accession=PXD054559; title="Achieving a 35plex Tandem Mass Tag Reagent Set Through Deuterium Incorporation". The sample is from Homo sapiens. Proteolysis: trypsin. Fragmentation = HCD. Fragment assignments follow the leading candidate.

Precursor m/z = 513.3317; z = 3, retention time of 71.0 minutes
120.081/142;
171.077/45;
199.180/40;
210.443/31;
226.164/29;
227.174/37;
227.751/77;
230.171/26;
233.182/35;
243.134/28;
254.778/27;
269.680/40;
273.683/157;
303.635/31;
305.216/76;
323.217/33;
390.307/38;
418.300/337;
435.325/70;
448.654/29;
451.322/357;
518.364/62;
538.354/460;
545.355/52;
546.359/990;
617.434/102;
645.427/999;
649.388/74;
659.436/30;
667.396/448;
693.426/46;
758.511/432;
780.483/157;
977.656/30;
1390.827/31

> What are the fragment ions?
199.180 = int. LI-CO, 226.164 = y1++, 227.174 = int. LI, 243.134 = int. IE, 269.680 = y2++, 305.216 = whole tag, 390.307 = a1, 418.300 = b1, 451.322 = y1, 518.364 = a2, 538.354 = y2, 546.359 = b2, 617.434 = a3, 645.427 = b3, 649.388 = y3-H2O, 667.396 = y3, 758.511 = b4, 780.483 = y4

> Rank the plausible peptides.
* [TMTpro]-LQVLIESK[TMTpro] - almost certain, 99%

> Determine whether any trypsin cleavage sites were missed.
Zero.

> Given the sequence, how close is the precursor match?
The computed m/z is 513.3318; the error is therefore -0.2 ppm.